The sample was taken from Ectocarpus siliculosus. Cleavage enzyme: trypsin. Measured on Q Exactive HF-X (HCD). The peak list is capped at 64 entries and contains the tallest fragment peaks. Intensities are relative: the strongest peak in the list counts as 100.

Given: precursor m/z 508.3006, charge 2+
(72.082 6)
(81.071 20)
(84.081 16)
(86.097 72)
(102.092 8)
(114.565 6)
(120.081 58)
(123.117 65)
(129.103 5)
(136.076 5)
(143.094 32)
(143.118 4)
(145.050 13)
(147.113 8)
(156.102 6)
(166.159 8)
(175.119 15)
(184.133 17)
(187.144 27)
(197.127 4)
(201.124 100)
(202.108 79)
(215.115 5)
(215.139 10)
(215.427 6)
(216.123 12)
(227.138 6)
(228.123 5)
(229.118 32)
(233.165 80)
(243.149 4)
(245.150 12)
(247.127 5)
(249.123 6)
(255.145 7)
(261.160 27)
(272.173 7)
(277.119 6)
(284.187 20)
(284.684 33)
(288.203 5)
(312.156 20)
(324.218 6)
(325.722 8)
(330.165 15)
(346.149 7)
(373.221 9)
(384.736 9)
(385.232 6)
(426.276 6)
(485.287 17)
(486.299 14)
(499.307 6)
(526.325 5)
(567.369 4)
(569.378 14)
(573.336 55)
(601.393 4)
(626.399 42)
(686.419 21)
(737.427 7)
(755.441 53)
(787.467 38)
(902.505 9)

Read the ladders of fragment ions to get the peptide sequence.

The precursor appears at m/z 508.3006 with charge 2+; its neutral mass is 1014.587 Da.

For the y series, read from the C-terminus and start from water plus a proton (19.018):
y1 175.119: +156.101 = R
y2 288.203: +113.084 = L/I
y? 569.378: +281.175 = an unresolved gap
y? 626.399: +57.021 = G
y? 755.441: +129.042 = E
y? 902.505: +147.064 = F
From the final y ion to the whole peptide (MH+): 113.09 = L/I

That gives LFEG<gap 281.175>LR; these steps do not settle the rest. I and L are not distinguished.

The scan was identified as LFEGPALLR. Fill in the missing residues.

The gap of 281.175 is PAL, calculated 281.174.
Total: 1014.586 Da calculated, 1014.587 Da from the precursor.

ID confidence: 0.99
Interpreted peaks: 86.097 = Imm-L/I, 120.081 = Imm-F, 175.119 = y1, 233.165 = a2, 243.149 = b2-H2O, 261.160 = b2, 288.203 = y2, 569.378 = y5, 626.399 = y6, 737.427 = y7-H2O, 755.441 = y7, 902.505 = y8